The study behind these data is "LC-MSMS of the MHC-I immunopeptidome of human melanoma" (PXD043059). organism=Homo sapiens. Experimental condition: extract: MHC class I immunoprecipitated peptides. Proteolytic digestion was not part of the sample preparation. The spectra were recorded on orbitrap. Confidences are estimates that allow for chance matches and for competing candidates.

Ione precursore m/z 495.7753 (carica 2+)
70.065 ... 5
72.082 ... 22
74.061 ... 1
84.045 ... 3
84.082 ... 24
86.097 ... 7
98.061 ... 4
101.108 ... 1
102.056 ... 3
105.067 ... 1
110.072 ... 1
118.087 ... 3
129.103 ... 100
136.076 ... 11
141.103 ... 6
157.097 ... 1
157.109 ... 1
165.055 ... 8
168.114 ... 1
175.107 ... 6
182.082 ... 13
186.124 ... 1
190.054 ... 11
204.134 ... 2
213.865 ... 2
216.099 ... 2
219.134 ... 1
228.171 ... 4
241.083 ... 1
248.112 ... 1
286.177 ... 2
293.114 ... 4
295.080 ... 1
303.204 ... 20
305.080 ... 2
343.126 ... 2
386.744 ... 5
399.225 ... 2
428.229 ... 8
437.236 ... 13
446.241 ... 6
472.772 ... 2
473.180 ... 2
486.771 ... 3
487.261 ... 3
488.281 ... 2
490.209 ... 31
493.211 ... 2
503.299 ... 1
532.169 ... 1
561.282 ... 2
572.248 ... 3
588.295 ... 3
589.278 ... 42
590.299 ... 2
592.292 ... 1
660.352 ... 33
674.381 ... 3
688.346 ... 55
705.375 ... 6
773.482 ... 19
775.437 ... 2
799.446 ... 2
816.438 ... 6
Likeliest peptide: RMSDVVKGV - 99%
Formula: C41H75N13O13S
Error: +3.3 ppm
Matched intensity: 52%
From protein: La-related protein 4 (LARP4, Q71RC2)
Location: 503-511
Observed mass: 989.536 Da
Residues whose order the peaks leave open: R1-D4
Peak annotations: 72.082 [V immonium], 84.082 [K-NH3 immonium], 101.108 [K immonium], 118.087 [y1], 157.097 [y2-H2O], 175.107 [y2], 186.124 [int. KG], 228.171 [int. VK], 286.177 [y3-NH3], 303.204 [y3], 428.229 [b8-H2O++], 437.236 [b8++], 473.180 [b4-NH3], 486.771 [precursor-H2O++], 487.261 [precursor-NH3++], 490.209 [b4], 561.282 [a5], 572.248 [b5-NH3], 589.278 [b5], 660.352 [a6], 688.346 [b6], 816.438 [b7]